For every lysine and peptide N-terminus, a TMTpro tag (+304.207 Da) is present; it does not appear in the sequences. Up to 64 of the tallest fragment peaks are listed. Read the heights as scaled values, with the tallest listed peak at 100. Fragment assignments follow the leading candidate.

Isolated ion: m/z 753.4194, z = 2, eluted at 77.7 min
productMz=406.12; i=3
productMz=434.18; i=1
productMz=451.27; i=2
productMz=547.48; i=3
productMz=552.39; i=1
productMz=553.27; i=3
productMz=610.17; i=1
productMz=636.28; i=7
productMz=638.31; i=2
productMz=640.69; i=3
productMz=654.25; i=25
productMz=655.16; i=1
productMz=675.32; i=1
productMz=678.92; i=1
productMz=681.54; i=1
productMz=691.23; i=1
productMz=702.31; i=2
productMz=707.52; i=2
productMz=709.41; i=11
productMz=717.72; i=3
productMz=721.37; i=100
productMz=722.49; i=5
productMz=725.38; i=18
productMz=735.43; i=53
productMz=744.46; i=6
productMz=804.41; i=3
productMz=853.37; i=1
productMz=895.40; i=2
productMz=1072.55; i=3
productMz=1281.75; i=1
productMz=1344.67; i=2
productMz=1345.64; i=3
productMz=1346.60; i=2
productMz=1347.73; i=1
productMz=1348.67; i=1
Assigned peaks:
* 1072.55 = y9
* 547.48 = b2
* 804.41 = b4
* 406.12 = a1
* 744.46 = p-18^2
Match: EIQELAM(ox)VPR (45%) or another sequence or form (55%)

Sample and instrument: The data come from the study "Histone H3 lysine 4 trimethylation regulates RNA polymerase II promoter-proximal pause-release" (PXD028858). Species of origin: Mus musculus. Conditions of this sample: strain: E14 embryonic stem cells, DPY30-mAID; material: cells; extract: immunoprecipitate; mixed conditions: vehicle (DMSO) 0 h and auxin 8 h; anti-RNA polymerase II and IgG control pull-downs. Digestion was done with trypsin. The fragmentation method was CID, and the measurements were made on Orbitrap Fusion Lumos. Fragments were measured at unit resolution, so match them within 0.5 m/z.